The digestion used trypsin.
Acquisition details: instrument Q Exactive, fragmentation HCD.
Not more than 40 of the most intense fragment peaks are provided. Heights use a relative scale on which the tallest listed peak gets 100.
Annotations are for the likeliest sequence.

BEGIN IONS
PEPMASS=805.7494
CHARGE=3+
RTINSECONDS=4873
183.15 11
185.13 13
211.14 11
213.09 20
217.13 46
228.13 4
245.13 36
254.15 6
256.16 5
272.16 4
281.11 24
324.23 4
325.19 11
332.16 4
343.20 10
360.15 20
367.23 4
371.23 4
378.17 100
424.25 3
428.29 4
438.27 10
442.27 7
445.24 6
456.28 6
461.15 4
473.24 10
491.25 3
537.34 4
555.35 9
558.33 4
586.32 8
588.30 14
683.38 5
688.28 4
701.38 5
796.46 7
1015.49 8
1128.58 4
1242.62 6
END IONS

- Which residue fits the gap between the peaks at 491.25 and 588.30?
  Gap of 97.05 observed, consistent with residue mass 97.05 for proline (P).

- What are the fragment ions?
  183.15: int. LP-CO
185.13: b2
211.14: int. LP
213.09: int. PD
217.13: int. PF-CO
228.13: int. LN
245.13: int. PF
254.15: int. IAS-H2O
256.16: b3
272.16: int. IAS
281.11: y2
324.23: int. ILP
325.19: b4-H2O
343.20: b4
360.15: y3-H2O
371.23: int. ASLV
378.17: y3
428.29: a5
438.27: b5-H2O
456.28: b5
461.15: int. SDEE
473.24: y4-H2O
491.25: y4
537.34: b6-H2O
555.35: b6
586.32: int. PDFIL
588.30: y5
683.38: y6-H2O
701.38: y6
796.46: y7-H2O
1015.49: b10
1128.58: b11
1242.62: b12

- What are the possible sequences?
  {"AIASLVSDEELNPDFILPLPFD": "firm, 99%"}

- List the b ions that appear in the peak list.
  b2, b3, b4, b5, b6, b10, b11 and b12.

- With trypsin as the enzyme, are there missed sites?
  No, none.

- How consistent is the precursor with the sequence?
  m/z calculated: 805.7492. Resulting error: +0.3 ppm.